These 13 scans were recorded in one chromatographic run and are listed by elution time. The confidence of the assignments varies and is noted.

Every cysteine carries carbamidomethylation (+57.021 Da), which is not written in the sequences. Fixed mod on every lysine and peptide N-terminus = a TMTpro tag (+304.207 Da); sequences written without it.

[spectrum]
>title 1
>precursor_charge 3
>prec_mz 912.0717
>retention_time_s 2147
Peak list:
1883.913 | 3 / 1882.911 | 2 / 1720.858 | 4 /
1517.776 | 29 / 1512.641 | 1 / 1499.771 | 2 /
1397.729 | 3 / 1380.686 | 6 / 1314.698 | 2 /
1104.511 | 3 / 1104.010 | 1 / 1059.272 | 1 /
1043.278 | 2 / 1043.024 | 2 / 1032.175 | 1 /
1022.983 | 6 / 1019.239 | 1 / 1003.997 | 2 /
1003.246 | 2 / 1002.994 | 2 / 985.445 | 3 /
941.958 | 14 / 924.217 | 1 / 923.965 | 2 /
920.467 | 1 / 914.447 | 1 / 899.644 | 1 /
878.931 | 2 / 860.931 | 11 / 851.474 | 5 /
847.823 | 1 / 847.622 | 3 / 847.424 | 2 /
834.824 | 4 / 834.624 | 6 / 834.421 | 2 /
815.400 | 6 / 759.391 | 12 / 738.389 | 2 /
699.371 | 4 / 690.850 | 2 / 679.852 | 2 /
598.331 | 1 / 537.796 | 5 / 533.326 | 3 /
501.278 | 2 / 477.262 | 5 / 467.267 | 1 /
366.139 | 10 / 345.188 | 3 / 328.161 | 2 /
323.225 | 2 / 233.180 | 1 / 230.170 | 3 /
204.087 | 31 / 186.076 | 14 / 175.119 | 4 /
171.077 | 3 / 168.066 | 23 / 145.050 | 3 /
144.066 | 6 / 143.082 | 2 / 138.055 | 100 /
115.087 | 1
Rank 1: LDGSTN(+1419.50)FTR
Match probability: 0.90
Next best: n/a
Annotation:
HexNAc fragment oxonium 138.055
HexNAc fragment oxonium 144.066
HexNAc-2H2O oxonium 168.066
y1+ 175.119
HexNAc-H2O oxonium 186.076
HexNAc oxonium 204.087
HexHexNAc oxonium 366.139
b2+ 533.326
Y1++ 759.391
Y2++ 860.931
Y3++ 941.958
Y4++ 1022.983
Y5++ 1104.010
Y5++ isotope 1104.511
Y0+ 1314.698
Y1+ 1517.776
Y2+ 1720.858
Y3+ 1882.911
Y3+ isotope 1883.913

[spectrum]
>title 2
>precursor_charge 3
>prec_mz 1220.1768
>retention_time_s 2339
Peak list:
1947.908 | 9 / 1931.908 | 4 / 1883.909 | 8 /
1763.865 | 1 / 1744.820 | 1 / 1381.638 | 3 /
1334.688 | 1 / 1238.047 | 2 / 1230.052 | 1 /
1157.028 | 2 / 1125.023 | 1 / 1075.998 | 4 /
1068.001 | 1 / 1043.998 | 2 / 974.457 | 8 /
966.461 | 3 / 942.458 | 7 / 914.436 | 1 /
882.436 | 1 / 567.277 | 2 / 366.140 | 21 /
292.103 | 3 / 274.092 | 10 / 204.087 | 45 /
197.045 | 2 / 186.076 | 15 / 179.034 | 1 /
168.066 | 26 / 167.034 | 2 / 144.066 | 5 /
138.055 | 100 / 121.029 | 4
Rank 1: no peptide assigned

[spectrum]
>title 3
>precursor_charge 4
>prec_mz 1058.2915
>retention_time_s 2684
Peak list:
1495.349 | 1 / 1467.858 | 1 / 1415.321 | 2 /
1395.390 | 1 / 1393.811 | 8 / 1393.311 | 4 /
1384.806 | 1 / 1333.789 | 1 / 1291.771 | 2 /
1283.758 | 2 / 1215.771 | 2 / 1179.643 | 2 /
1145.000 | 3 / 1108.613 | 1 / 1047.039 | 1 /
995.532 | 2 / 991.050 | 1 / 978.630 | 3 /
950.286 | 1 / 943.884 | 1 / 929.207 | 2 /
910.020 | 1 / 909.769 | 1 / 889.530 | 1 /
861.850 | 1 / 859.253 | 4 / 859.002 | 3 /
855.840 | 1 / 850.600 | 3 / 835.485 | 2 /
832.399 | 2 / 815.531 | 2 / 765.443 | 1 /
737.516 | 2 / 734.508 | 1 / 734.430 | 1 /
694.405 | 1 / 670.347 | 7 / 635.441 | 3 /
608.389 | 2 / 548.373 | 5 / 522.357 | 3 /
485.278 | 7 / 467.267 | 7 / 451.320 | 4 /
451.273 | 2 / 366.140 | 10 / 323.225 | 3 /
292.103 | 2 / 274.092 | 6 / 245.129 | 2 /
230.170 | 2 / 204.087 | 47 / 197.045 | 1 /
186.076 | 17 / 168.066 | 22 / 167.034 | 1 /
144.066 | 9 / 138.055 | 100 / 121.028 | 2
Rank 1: KIPAINQTITEANEK plus an N-glycan near 1648 Da; its composition is open
Match probability: 0.90
Next best: n/a
Annotation:
HexNAc fragment oxonium 138.055
HexNAc fragment oxonium 144.066
HexNAc-2H2O oxonium 168.066
HexNAc-H2O oxonium 186.076
HexNAc oxonium 204.087
HexHexNAc oxonium 366.140
y1+ 451.320
y3+ 694.405
b1+ 737.516
y4+ 765.443
b2+ 850.600
Y1+++ 929.207
y6+ 995.532
y7+ 1108.613
Y0++ 1291.771
Y1++ 1393.311
Y1++ isotope 1393.811

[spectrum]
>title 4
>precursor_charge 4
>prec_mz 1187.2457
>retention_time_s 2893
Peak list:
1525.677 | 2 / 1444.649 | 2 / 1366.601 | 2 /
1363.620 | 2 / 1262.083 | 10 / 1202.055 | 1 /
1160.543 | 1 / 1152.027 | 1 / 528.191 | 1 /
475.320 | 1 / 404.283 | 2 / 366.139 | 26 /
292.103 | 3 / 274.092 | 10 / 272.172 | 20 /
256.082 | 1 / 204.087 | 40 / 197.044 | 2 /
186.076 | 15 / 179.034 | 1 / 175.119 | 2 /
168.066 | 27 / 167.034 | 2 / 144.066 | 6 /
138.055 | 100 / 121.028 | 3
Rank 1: VAYSNDSANWTEYQDPR, glycosylated (about 2426 Da of glycan, composition uncertain)
Match probability: 0.90
Next best: n/a
Annotation:
HexNAc fragment oxonium 138.055
HexNAc fragment oxonium 144.066
HexNAc-2H2O oxonium 168.066
y1+ 175.119
HexNAc-H2O oxonium 186.076
HexNAc oxonium 204.087
y2+ 272.172
HexHexNAc oxonium 366.139
b1+ 404.283
b2+ 475.320
Hex2HexNAc oxonium 528.191
Y0++ 1160.543
Y1++ 1262.083
Y2++ 1363.620
y11+ 1366.601
Y3++ 1444.649
Y4++ 1525.677

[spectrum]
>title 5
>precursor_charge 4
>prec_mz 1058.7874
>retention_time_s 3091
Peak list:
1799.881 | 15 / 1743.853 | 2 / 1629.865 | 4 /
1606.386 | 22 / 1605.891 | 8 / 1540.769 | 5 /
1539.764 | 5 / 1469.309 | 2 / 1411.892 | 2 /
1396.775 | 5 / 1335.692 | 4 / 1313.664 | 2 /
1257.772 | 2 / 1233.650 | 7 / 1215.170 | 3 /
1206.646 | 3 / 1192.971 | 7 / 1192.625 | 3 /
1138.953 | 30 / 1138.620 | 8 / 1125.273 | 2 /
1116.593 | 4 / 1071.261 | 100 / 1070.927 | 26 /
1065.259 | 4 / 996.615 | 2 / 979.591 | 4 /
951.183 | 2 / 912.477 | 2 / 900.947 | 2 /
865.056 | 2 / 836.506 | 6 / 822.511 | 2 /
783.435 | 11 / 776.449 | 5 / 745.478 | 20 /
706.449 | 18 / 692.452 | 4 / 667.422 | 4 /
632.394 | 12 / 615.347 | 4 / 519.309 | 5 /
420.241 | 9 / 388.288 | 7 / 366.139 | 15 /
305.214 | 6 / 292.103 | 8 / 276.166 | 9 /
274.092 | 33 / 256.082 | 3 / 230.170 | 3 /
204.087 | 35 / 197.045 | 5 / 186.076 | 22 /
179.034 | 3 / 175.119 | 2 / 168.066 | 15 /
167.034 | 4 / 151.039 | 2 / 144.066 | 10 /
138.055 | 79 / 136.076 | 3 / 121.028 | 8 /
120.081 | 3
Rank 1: DVLLPHKPYPEVSQSEPAPLETR, carrying O-linked sugar of composition HexNAc2Hex2NeuAc1 (+1021.360 Da) at an undetermined site
Match probability: 0.90
Next best: n/a
Annotation:
imm Y 136.076
HexNAc fragment oxonium 138.055
HexNAc fragment oxonium 144.066
HexNAc-2H2O oxonium 168.066
y1+ 175.119
HexNAc-H2O oxonium 186.076
HexNAc oxonium 204.087
NeuAc-H2O oxonium 274.092
y2+ 276.166
NeuAc oxonium 292.103
tag ion 305.214
HexHexNAc oxonium 366.139
b1+ 420.241
b2+ 519.309
y5+ 615.347
b3+ 632.394
internal PHK 667.422
b7++ 706.449
b4+ 745.478
y7+ 783.435
b9++ 836.506
y8+ 912.477
b6+ 979.591
Y0+++ 1070.927
y17++ 1116.593
Y1+++ 1138.620
Y1+++ isotope 1138.953
y19++ 1233.650
y12+ 1313.664
b7+ 1411.892
y14+ 1539.764
y14+ isotope 1540.769
Y0++ 1605.891
Y0++ isotope 1606.386
y16+ 1799.881

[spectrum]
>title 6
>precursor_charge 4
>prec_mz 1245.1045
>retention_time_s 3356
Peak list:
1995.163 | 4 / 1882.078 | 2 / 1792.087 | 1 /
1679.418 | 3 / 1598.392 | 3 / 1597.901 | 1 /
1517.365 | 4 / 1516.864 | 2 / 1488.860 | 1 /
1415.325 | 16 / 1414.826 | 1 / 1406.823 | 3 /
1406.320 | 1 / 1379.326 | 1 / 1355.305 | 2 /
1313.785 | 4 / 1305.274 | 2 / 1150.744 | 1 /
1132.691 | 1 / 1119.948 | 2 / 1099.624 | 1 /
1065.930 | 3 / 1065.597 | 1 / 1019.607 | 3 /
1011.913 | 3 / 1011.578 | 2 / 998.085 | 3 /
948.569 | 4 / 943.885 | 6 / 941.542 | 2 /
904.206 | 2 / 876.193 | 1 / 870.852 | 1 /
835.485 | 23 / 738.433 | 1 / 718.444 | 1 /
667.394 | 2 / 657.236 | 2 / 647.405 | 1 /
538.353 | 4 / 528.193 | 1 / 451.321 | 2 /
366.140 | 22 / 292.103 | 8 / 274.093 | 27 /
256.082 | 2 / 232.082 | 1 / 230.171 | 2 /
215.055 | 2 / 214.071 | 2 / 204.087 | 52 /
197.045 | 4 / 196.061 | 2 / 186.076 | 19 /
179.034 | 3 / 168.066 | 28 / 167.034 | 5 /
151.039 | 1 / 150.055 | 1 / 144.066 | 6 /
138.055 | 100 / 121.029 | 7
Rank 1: TQLAKNETLALPAESK plus an N-glycan near 2351 Da; its composition is open
Match probability: 0.90
Next best: n/a
Annotation:
HexNAc fragment oxonium 138.055
HexNAc fragment oxonium 144.066
HexNAc-2H2O oxonium 168.066
HexNAc-H2O oxonium 186.076
HexNAc oxonium 204.087
HexHexNAc oxonium 366.140
y1+ 451.321
Hex2HexNAc oxonium 528.193
y2+ 538.353
b3+ 647.405
y3+ 667.394
b4+ 718.444
y4+ 738.433
y5+ 835.485
Y0+++ 876.193
Y1+++ 943.885
y6+ 948.569
Y2+++ 1011.578
Y2+++ isotope 1011.913
y7+ 1019.607
Y3+++ 1065.597
Y3+++ isotope 1065.930
y8+ 1132.691
b5+ 1150.744
Y0++ 1313.785
Y1++ 1415.325
Y2++ 1516.864
Y2++ isotope 1517.365
Y3++ 1597.901
Y3++ isotope 1598.392
b11+ 1792.087

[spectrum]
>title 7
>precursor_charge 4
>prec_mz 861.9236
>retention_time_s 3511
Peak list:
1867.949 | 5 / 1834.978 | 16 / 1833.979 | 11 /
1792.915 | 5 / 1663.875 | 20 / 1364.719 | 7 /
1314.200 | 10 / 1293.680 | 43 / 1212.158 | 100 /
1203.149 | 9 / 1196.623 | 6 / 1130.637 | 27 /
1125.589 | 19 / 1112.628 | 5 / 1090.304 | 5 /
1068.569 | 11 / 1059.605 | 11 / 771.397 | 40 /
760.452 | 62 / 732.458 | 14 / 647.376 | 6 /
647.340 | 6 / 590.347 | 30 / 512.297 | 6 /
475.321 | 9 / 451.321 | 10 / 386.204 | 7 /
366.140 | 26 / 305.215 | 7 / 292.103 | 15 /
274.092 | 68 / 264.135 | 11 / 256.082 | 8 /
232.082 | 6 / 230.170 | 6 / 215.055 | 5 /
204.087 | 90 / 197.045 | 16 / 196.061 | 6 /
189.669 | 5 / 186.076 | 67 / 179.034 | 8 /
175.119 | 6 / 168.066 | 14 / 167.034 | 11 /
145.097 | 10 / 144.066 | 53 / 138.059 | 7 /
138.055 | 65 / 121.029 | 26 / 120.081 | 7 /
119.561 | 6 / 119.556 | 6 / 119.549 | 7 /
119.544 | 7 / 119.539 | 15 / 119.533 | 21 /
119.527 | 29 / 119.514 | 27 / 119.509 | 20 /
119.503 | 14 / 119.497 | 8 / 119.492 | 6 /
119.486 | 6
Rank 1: GLDGLPTTAPAGPSLPIQEER, carrying O-linked sugar of composition HexNAc2Hex2NeuAc1 (+1021.360 Da) at an undetermined site
Match probability: 0.90
Next best: n/a
Annotation:
HexNAc fragment oxonium 138.055
HexNAc fragment oxonium 144.066
HexNAc-2H2O oxonium 168.066
y1+ 175.119
HexNAc-H2O oxonium 186.076
HexNAc oxonium 204.087
NeuAc-H2O oxonium 274.092
NeuAc oxonium 292.103
tag ion 305.215
HexHexNAc oxonium 366.140
y6++ 386.204
b2+ 475.321
b3+ 590.347
y12++ 647.340
b4+ 647.376
a5+ 732.458
b5+ 760.452
y6+ 771.397
b8+ 1059.605
y9+ 1068.569
b9-H2O+ 1112.628
y10+ 1125.589
b9+ 1130.637
y11+ 1196.623
Y0++ 1212.158
y12+ 1293.680
y13+ 1364.719
y16+ 1663.875
y18+ 1833.979
y18+ isotope 1834.978

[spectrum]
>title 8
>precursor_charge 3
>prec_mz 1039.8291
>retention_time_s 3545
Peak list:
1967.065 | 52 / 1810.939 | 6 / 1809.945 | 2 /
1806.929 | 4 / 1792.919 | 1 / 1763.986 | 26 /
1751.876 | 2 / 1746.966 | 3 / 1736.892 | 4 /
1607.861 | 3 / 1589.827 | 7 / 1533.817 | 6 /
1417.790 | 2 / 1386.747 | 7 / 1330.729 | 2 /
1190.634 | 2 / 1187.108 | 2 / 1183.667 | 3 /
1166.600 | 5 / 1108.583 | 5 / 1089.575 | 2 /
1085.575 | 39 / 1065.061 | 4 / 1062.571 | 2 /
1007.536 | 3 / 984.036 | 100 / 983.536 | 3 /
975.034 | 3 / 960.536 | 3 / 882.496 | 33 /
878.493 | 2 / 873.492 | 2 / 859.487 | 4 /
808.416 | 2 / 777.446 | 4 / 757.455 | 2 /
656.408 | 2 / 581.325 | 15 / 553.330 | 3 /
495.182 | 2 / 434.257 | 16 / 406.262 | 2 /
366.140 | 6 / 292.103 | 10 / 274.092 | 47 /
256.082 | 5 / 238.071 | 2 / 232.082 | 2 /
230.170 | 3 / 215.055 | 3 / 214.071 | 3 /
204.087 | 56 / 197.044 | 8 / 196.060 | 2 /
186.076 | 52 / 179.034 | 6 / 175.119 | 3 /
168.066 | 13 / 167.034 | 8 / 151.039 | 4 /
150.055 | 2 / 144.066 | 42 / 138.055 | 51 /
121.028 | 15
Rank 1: EFPVTETPLVTAR and O-linked sugar of composition HexNAc3Hex1NeuAc2 (+1353.482 Da), position not fixed by the fragments
Match probability: 0.90
Next best: n/a
Annotation:
HexNAc fragment oxonium 138.055
HexNAc fragment oxonium 144.066
HexNAc-2H2O oxonium 168.066
y1+ 175.119
HexNAc-H2O oxonium 186.076
HexNAc oxonium 204.087
NeuAc-H2O oxonium 274.092
NeuAc oxonium 292.103
HexHexNAc oxonium 366.140
a1+ 406.262
b1+ 434.257
a2+ 553.330
b2+ 581.325
y6+ 656.408
y7+ 757.455
b4+ 777.446
b5+ 878.493
Y0++ 882.496
Y1++ 984.036
b6+ 1007.536
b7+ 1108.583
y11+ 1183.667
y12+ 1330.729
b10+ 1417.790
Y0+ 1763.986
Y1+ 1967.065

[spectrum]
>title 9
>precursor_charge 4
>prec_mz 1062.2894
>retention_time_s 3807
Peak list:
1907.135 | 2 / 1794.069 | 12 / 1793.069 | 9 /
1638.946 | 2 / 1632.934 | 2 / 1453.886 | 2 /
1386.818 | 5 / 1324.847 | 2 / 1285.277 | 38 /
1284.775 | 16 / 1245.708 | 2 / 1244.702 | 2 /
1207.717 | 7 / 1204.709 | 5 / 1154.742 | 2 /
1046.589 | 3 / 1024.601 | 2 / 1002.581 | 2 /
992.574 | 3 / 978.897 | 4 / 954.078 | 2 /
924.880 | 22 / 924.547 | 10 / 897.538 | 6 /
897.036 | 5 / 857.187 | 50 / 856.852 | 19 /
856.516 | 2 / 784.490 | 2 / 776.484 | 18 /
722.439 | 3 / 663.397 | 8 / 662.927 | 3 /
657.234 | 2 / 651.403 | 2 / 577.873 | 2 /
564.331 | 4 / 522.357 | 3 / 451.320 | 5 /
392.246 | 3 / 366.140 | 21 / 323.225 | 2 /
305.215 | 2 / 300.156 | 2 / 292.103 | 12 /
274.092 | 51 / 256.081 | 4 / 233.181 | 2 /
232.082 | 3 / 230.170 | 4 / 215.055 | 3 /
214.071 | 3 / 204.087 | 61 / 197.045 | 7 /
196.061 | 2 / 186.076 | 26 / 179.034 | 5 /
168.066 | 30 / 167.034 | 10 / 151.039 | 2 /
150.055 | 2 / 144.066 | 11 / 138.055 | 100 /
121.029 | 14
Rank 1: SATVIPEIEGIKAEAK with O-linked sugar of composition HexNAc3Hex3NeuAc2 (+1677.587 Da); the site is not settled
Match probability: 0.90
Next best: n/a
Annotation:
HexNAc fragment oxonium 138.055
HexNAc fragment oxonium 144.066
HexNAc-2H2O oxonium 168.066
HexNAc-H2O oxonium 186.076
HexNAc oxonium 204.087
NeuAc-H2O oxonium 274.092
NeuAc oxonium 292.103
internal IEG 300.156
tag ion 305.215
HexHexNAc oxonium 366.140
b1+ 392.246
y1+ 451.320
y2+ 522.357
b3+ 564.331
y5++ 577.873
y3+ 651.403
HexHexNAcNeuAc oxonium 657.234
y7++ 662.927
b4+ 663.397
y4+ 722.439
b5+ 776.484
Y0+++ 856.852
Y0+++ isotope 857.187
y11++ 897.036
y11++ isotope 897.538
Y1+++ 924.547
Y1+++ isotope 924.880
b7+ 1002.581
y5+ 1154.742
b9+ 1244.702
b9+ isotope 1245.708
Y0++ 1284.775
Y0++ isotope 1285.277
y7+ 1324.847
y8+ 1453.886
y11+ 1793.069
y11+ isotope 1794.069

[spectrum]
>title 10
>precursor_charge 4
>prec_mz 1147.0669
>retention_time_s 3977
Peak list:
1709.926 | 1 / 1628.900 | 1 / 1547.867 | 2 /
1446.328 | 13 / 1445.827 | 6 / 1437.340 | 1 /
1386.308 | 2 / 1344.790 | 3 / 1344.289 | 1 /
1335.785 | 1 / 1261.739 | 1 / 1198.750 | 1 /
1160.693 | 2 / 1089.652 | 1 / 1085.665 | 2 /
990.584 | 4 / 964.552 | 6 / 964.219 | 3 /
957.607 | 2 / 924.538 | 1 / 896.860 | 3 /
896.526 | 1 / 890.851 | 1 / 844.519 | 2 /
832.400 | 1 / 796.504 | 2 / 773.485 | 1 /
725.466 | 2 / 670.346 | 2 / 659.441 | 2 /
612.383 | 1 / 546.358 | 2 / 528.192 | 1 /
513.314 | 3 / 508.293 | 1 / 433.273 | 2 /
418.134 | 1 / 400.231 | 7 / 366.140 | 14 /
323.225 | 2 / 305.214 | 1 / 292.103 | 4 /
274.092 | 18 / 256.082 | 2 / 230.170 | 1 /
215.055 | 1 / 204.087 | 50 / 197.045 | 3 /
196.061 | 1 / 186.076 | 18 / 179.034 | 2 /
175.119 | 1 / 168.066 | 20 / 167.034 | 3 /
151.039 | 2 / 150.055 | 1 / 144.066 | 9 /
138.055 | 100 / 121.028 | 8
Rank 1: QLINALQINNTAVGHALVLPAGR carrying about 1898 Da of N-glycan of unsettled composition
Match probability: 0.90
Next best: n/a
Annotation:
HexNAc fragment oxonium 138.055
HexNAc fragment oxonium 144.066
HexNAc-2H2O oxonium 168.066
y1+ 175.119
HexNAc-H2O oxonium 186.076
HexNAc oxonium 204.087
NeuAc-H2O oxonium 274.092
NeuAc oxonium 292.103
tag ion 305.214
HexHexNAc oxonium 366.140
y4+ 400.231
b1+ 433.273
y5+ 513.314
Hex2HexNAc oxonium 528.192
b2+ 546.358
y6+ 612.383
b3+ 659.441
y7+ 725.466
b4+ 773.485
y8+ 796.504
b5+ 844.519
Y0+++ 896.526
Y0+++ isotope 896.860
b6+ 957.607
Y1+++ 964.219
Y1+++ isotope 964.552
y10+ 990.584
b7+ 1085.665
y11+ 1089.652
y12+ 1160.693
b8+ 1198.750
y13+ 1261.739
Y0++ 1344.289
Y0++ isotope 1344.790
Y1++ 1445.827
Y1++ isotope 1446.328

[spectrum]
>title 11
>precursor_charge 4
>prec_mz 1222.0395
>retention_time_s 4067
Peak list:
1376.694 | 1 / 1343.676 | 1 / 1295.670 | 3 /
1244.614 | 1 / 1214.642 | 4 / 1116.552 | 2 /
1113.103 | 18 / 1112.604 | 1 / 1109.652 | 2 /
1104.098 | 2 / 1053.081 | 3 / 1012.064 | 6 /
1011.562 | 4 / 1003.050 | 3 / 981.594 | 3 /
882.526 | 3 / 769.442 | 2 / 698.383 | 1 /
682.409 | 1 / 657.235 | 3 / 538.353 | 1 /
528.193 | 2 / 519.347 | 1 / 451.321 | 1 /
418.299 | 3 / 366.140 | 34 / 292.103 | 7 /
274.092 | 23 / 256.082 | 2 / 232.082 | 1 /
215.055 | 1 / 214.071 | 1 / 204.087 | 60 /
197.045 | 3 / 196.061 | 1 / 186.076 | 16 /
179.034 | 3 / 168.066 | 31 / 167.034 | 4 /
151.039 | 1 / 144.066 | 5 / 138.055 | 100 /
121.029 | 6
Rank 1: ITYSIVQTN(+2861.00)CSK isolated at M+2
Match probability: 0.90
Next best: n/a
Annotation:
HexNAc fragment oxonium 138.055
HexNAc fragment oxonium 144.066
HexNAc-2H2O oxonium 168.066
HexNAc-H2O oxonium 186.076
HexNAc oxonium 204.087
NeuAc-H2O oxonium 274.092
NeuAc oxonium 292.103
HexHexNAc oxonium 366.140
b1+ 418.299
y1+ 451.321
b2+ 519.347
Hex2HexNAc oxonium 528.193
y2+ 538.353
HexHexNAcNeuAc oxonium 657.235
b3+ 682.409
y3+ 698.383
b4+ 769.442
b5+ 882.526
b6+ 981.594
Y0++ 1011.562
Y0++ isotope 1012.064
b7+ 1109.652
Y1++ 1113.103
Y2++ 1214.642
Y3++ 1295.670
Y4++ 1376.694

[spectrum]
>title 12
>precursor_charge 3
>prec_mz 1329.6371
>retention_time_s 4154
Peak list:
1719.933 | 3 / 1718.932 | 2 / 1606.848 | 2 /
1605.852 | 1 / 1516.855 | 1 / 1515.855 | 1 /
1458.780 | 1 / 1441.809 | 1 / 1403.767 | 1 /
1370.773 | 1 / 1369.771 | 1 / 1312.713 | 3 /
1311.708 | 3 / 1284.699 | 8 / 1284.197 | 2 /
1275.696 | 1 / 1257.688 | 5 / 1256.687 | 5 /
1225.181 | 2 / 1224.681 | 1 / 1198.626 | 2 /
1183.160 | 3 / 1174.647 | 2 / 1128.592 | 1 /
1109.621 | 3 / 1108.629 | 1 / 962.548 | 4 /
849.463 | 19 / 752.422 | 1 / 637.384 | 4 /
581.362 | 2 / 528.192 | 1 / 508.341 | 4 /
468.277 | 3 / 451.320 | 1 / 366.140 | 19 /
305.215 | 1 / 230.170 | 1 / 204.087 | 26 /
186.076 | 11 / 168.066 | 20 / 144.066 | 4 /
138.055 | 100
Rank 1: no reliable match

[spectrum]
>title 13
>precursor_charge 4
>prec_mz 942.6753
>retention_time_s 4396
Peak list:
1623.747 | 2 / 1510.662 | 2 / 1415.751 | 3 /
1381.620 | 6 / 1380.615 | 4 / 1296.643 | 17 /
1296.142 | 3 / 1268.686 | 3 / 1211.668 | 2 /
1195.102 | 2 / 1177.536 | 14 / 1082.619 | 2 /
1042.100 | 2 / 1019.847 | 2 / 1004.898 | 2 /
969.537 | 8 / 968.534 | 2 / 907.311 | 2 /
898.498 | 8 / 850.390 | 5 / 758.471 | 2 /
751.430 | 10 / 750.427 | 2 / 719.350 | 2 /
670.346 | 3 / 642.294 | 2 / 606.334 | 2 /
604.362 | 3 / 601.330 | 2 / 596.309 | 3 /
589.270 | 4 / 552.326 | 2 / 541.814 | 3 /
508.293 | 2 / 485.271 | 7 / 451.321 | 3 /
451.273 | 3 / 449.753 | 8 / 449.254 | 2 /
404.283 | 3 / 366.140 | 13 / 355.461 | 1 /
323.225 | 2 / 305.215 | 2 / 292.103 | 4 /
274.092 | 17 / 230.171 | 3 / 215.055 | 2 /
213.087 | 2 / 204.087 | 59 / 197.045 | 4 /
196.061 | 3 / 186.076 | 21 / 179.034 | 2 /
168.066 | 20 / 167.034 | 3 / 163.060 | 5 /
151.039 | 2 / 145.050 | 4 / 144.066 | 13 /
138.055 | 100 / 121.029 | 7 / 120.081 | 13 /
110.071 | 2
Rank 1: LDAFFALEGFPTEPNSSSR carrying about 1378 Da of N-glycan of unsettled composition
Match probability: 0.90
Next best: n/a
Annotation:
imm F 120.081
HexNAc fragment oxonium 138.055
HexNAc fragment oxonium 144.066
HexNAc-2H2O oxonium 168.066
HexNAc-H2O oxonium 186.076
HexNAc oxonium 204.087
tag ion 305.215
HexHexNAc oxonium 366.140
b3+ 604.362
b4+ 751.430
b5+ 898.498
b6+ 969.537
b7+ 1082.619
Y0++ 1195.102
b8+ 1211.668
b9+ 1268.686
Y1++ 1296.643
b10+ 1415.751

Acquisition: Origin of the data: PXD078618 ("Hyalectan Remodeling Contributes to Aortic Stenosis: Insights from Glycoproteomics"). The sample under study is from Homo sapiens. Guanidine HCl extracts of valve leaflets; reduction, alkylation, trypsin/LysC digestion, C18 cleanup, TMTpro 16plex labelling, HILIC-Z glycopeptide enrichment into 16 fractions; nanoLC C18 on Orbitrap Ascend with HCD-alt-EThcD. Recorded for this sample: material: aortic valve leaflet; extract: guanidine HCl extract, glycopeptide enriched (HILIC-Z); multiplexed groups: control valve, noncalcified and calcified regions of diseased valve, pooled reference. Protein cleavage by trypsin. Spectra were acquired by HCD fragmentation; the instrument was Orbitrap Ascend.